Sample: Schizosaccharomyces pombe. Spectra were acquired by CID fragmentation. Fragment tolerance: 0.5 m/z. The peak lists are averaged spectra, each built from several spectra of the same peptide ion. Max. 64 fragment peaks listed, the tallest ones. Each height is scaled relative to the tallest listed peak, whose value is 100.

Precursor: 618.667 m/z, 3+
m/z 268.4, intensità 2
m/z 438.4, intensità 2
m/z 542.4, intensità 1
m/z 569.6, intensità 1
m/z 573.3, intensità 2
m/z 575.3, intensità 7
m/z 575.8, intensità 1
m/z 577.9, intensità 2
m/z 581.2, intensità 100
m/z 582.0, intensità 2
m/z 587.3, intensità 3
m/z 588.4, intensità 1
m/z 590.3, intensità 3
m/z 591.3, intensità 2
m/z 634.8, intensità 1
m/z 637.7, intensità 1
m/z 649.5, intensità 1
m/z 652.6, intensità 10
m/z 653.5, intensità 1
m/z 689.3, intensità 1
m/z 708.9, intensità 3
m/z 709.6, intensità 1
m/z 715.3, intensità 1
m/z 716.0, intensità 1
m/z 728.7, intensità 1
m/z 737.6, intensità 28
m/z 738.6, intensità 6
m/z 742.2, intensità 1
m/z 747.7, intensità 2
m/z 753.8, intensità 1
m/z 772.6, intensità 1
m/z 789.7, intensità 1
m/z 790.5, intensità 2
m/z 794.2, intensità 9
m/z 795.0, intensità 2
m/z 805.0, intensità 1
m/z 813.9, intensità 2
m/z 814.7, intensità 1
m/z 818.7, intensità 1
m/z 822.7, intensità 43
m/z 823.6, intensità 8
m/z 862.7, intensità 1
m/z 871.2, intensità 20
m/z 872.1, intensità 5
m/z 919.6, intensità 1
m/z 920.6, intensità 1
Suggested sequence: IPGLGLGTWRSEPNQTK, probability 0.99
Monoisotopic mass: 1852.9795 Da; Matched intensity: 73%; Backbone bonds with an ion: 7 of 16; Organism: Schizosaccharomyces pombe; Order not shown by the fragments: G7-E12, P13-K17
Assigned peaks:
m/z 268.4, intensità 2 (unassigned)
m/z 438.4, intensità 2 (unassigned)
m/z 542.4, intensità 1 (unassigned)
m/z 569.6, intensità 1 (unassigned)
m/z 573.3, intensità 2 (unassigned)
m/z 575.3, intensità 7 (unassigned)
m/z 575.8, intensità 1 (unassigned)
m/z 577.9, intensità 2 (unassigned)
m/z 581.2, intensità 100 (y16 3+)
m/z 582.0, intensità 2 (unassigned)
m/z 587.3, intensità 3 (y5)
m/z 588.4, intensità 1 (unassigned)
m/z 590.3, intensità 3 (unassigned)
m/z 591.3, intensità 2 (unassigned)
m/z 634.8, intensità 1 (unassigned)
m/z 637.7, intensità 1 (unassigned)
m/z 649.5, intensità 1 (unassigned)
m/z 652.6, intensità 10 (y11 2+)
m/z 653.5, intensità 1 (unassigned)
m/z 689.3, intensità 1 (unassigned)
m/z 708.9, intensità 3 (y12 2+)
m/z 709.6, intensità 1 (unassigned)
m/z 715.3, intensità 1 (unassigned)
m/z 716.0, intensità 1 (unassigned)
m/z 728.7, intensità 1 (unassigned)
m/z 737.6, intensità 28 (y13 2+)
m/z 738.6, intensità 6 (unassigned)
m/z 742.2, intensità 1 (unassigned)
m/z 747.7, intensità 2 (unassigned)
m/z 753.8, intensità 1 (unassigned)
m/z 772.6, intensità 1 (unassigned)
m/z 789.7, intensità 1 (unassigned)
m/z 790.5, intensità 2 (unassigned)
m/z 794.2, intensità 9 (y14 2+)
m/z 795.0, intensità 2 (unassigned)
m/z 805.0, intensità 1 (unassigned)
m/z 813.9, intensità 2 (unassigned)
m/z 814.7, intensità 1 (unassigned)
m/z 818.7, intensità 1 (unassigned)
m/z 822.7, intensità 43 (y15 2+)
m/z 823.6, intensità 8 (unassigned)
m/z 862.7, intensità 1 (unassigned)
m/z 871.2, intensità 20 (y16 2+)
m/z 872.1, intensità 5 (unassigned)
m/z 919.6, intensità 1 (unassigned)
m/z 920.6, intensità 1 (unassigned)